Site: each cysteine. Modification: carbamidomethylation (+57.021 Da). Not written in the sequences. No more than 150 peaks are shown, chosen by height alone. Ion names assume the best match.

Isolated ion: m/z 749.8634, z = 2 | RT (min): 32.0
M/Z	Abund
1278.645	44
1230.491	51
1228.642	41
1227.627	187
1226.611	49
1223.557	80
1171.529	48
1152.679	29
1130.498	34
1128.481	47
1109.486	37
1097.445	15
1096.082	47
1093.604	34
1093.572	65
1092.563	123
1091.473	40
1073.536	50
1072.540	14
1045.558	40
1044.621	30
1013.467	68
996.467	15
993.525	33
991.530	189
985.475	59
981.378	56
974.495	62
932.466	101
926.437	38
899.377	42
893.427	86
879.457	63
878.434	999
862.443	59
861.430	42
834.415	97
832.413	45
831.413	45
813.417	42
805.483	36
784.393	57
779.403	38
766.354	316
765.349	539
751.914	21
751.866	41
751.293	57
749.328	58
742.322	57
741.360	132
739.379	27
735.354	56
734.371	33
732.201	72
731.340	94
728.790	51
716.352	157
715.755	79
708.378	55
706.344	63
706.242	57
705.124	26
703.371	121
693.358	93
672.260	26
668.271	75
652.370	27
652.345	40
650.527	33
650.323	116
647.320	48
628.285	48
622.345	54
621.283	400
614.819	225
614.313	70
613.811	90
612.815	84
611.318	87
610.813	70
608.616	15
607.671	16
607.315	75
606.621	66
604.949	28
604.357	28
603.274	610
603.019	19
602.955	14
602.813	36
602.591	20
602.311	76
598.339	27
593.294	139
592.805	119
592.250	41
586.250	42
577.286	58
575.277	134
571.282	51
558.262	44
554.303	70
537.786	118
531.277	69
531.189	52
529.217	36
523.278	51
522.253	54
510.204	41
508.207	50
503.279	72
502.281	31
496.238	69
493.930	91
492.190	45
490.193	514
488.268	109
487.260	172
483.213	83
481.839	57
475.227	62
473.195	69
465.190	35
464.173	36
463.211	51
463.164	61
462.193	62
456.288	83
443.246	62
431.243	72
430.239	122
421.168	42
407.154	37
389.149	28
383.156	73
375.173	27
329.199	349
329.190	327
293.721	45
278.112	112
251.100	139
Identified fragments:
- y8, 878.434
- b5-H2O, 603.274
- y7, 765.349
- b4-H2O, 490.193
- b5, 621.283
- y3, 329.190
- y7 M+1, 766.354
- y5, 487.260
- b6-H2O, 716.352
- a2, 251.100
- a5, 593.294
- y10, 1092.563
- y4, 430.239
- y6, 650.323
- y11++ M+1, 611.318
- y4 M+1, 431.243
- y11++, 610.813
- y10 M+1, 1093.572
- int. TILN(deam), 443.246
- y9-NH3, 974.495
- b3, 407.154
- b6, 734.371
Matches:
1. DYQTILN(deam)YGTPGR, probability 0.99
Modifications: deamidation on N7; Molecular formula: C66H99N17O23; Share of listed intensity explained: 42%; Bond coverage: 8 of 12; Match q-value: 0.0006; Protein match: Vitamin B12 receptor (CCNA_01826, A0A0H3C7I0); Taxon: Caulobacter vibrioides

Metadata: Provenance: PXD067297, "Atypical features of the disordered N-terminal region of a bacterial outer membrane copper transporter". The sample was taken from Caulobacter vibrioides NA1000. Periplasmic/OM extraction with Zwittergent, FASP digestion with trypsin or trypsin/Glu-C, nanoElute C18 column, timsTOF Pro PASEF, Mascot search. The sample: strain: NA1000; medium: PYE. The digestion used trypsin. Acquired on timsTOF Pro.